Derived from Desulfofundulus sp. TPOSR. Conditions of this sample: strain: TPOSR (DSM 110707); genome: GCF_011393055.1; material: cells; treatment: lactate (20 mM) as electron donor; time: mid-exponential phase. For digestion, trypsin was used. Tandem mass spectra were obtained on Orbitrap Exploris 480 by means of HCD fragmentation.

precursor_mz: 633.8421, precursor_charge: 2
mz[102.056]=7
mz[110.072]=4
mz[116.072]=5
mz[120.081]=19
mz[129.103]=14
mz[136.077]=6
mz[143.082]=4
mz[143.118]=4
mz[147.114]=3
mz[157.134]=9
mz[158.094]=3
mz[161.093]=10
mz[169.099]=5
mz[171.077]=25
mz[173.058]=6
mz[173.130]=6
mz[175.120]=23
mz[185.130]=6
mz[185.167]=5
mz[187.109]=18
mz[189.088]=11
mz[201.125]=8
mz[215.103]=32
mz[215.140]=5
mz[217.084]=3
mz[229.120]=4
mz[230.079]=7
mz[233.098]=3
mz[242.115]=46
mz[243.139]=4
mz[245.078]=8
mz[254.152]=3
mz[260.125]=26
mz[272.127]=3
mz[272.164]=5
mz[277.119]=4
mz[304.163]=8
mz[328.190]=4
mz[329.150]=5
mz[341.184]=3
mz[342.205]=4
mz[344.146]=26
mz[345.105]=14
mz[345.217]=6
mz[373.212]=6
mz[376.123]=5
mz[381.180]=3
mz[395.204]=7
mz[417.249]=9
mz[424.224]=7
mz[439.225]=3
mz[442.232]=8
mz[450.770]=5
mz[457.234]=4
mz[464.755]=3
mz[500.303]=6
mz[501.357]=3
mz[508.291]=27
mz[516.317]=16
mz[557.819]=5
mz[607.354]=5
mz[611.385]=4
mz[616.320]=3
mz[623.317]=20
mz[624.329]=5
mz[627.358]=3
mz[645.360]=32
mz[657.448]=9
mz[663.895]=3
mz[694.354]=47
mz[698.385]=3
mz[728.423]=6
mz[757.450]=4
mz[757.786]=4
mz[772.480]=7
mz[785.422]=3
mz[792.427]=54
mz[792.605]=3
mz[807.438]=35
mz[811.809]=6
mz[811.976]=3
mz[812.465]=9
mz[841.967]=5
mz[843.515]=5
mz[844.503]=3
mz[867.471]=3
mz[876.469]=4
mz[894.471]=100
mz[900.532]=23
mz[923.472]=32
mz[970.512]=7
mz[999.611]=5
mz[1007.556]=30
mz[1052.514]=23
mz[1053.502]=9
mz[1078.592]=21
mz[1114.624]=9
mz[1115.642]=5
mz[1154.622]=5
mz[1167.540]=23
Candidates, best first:
  TSALSLADLGYR (high, 99%)
Elemental formula: C55H91N15O19
Calculated mass: 1265.6616 Da
Precursor mass error: +6.4 ppm
Bond coverage: 9 of 11
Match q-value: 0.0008
Protein match: Heterodisulfide reductase subunit A (SAMN02745219_00967, A0A1M6DM15)
Precursor neutral mass: 1265.670 Da
Peptide ends: one end was not made by the enzyme
Residues whose order the peaks leave open: T1-S2, G10-Y11
Peak assignments: Y immonium (136.077), internal AL-CO (157.134), y1-NH3 (158.094), a2 (161.093), b2-H2O (171.077), internal LS-CO (173.130), y1 (175.120), internal AL (185.130), b2 (189.088), internal LS (201.125), internal DL (229.120), b3-H2O (242.115), internal SAL-H2O (254.152), b3 (260.125), internal SAL (272.164), a4 (345.217), b4 (373.212), y3 (395.204), y8-NH3²⁺ (439.225), b5-H2O (442.232), y4 (508.291), y5 (623.317), y6 (694.354), y7 (807.438), y8-H2O (876.469), y8 (894.471), y9 (1007.556), y10 (1078.592)